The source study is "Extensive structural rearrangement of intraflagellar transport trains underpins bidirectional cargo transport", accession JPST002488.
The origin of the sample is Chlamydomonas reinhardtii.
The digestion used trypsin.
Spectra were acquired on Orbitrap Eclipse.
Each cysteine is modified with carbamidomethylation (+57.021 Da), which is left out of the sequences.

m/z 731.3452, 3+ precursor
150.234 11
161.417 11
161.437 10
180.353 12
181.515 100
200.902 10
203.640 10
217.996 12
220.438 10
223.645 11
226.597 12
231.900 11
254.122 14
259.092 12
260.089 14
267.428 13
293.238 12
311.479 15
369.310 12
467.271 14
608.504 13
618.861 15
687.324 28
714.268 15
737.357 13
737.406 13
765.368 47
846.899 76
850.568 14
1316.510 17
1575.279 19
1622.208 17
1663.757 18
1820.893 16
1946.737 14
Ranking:
  EELQYGVSNSNDGTNKPSPR 60%
Measured neutral mass: 2191.014 Da
Ion assignments: b2 259.092 | y13++ 687.324 | y15++ 765.368 | y16++ 846.899